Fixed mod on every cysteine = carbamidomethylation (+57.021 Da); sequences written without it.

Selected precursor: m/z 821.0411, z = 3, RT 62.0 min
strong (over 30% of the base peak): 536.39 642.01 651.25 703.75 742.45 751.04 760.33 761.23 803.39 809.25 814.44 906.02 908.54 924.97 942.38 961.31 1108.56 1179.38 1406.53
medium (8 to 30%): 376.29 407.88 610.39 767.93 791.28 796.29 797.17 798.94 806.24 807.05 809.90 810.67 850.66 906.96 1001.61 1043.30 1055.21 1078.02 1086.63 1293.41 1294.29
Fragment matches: 376.29 = y3; 536.39 = y4; 651.25 = y5; 814.44 = y6; 407.88 = y6++; 942.38 = y7; 1055.21 = y8; 642.01 = y10++; 751.04 = y12++; 850.66 = y14++; 908.54 = y15++; 1001.61 = y16++; 1086.63 = y18++; 961.31 = b9; 1108.56 = b10; 1179.38 = b11; 1293.41 = b12; 1406.53 = b13; 703.75 = b13++; 760.33 = b14++; 906.02 = b16++; 1043.30 = b18++; 796.29 = y6-H2O; 806.24 = y13-H2O++; 1294.29 = b12 M+1
Putative peptide: TSTGLWDAEFANLLQYDCSNR
Confidence: confident, 99%
Modified residues: only the fixed ones | Formula: C106H157N29O37S | Calculated mass: 2460.1016 Da | Mass error: -0.0 ppm | Explained intensity: 69% | Bonds covered: 14 of 20 | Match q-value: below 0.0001 | Measured neutral mass: 2460.101 Da | Order not fixed by the main ion series: T1-T3, G4-L5, A8-E9, S19-R21

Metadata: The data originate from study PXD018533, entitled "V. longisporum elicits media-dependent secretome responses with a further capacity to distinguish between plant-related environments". Source organism: Verticillium longisporum. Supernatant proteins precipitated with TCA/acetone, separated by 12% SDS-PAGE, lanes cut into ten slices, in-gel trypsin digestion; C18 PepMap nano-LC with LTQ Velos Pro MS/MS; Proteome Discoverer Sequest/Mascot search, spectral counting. Sample details: strain: Vl43; material: culture supernatant (exoproteome); medium: simulated xylem medium; time: 4 days in test medium after 4 days pre-culture. For digestion, trypsin was used. Fragmentation: CID; instrument: LTQ Orbitrap Velos. Expect fragment mass errors of up to 0.5 m/z.